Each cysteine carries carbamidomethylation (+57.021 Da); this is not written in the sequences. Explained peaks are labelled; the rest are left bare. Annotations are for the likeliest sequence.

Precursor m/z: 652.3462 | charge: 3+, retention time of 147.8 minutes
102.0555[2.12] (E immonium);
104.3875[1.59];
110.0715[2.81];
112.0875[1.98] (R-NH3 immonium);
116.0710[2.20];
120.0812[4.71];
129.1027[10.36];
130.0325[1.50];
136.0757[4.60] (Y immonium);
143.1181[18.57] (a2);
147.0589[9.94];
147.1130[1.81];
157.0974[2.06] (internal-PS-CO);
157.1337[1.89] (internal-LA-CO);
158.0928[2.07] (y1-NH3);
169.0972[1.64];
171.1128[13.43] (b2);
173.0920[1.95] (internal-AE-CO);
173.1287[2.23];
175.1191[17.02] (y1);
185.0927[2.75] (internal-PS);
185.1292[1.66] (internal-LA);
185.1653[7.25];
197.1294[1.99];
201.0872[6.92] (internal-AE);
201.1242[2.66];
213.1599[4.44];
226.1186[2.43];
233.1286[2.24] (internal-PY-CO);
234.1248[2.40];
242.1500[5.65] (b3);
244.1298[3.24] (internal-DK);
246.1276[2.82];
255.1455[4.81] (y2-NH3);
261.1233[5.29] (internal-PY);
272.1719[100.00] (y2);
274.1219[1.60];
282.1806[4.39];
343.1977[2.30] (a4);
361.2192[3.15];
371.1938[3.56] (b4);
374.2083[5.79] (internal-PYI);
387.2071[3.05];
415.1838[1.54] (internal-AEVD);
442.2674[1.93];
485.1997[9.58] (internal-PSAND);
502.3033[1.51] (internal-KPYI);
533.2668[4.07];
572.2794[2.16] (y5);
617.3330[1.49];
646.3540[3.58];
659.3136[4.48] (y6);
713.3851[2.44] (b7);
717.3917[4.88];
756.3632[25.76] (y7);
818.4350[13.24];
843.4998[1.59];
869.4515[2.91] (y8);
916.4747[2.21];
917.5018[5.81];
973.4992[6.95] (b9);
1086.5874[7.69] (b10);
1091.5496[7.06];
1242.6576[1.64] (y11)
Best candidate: GLAEVDKPYILPSANDPR
Conf.: firm, 99%
Mods: none | Molecular formula: C87H139N23O28 | Calculated mass: 1954.0160 Da | Precursor mass error: +0.4 ppm | Bond coverage: 11 of 17 | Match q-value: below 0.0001 | From protein: ATP-grasp domain-containing protein (BB0126, A0A0H3LHL9) | Precursor neutral mass: 1954.017 Da

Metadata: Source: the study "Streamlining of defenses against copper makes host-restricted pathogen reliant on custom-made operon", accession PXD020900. Sample from Bordetella bronchiseptica. Proteolytic enzyme: trypsin. Instrument used: Q Exactive.